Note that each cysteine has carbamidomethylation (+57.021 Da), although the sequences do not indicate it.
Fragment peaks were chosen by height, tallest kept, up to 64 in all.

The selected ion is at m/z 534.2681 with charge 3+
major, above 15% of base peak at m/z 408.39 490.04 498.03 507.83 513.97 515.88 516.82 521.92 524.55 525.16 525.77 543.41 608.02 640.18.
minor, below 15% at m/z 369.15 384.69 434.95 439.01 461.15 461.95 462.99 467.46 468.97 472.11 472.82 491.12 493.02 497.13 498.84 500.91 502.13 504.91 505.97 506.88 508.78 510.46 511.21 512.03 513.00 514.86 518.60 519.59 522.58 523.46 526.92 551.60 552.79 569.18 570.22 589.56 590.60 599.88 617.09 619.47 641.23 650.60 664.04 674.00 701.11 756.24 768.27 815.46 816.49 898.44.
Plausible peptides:
  EAGEEAAKPVEPVM[Oxidation]K (99%)
Modifications: oxidation on M14
Formula: C68H113N17O25S
Theoretical neutral mass: 1599.7814 Da
Mass error: +0.7 ppm
Intensity explained: 20%
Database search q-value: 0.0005
Protein match: Heat shock protein 90C (HSP90C, Q66T67)
Position in protein: 314-328
Measured neutral mass: 1599.782 Da
Stretches of unproven order: E1-A2, G3-E4, A7-K8, P9-V10, E11-K15
Peak identities: 369.15 is b4-H2O; 408.39 is y7^2+; 507.83 is y9^2+; 543.41 is y10^2+; 569.18 is b6-H2O; 570.22 is b6-H2O isotope; 608.02 is y11^2+; 619.47 is y5; 701.11 is y13^2+; 815.46 is y7; 816.49 is y7 isotope

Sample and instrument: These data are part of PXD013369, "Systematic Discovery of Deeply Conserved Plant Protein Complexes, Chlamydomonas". The sample was obtained from Chlamydomonas reinhardtii. Protease for the digest: trypsin. MS2 fragmentation method: CID. Expect fragment mass errors of up to 0.5 m/z.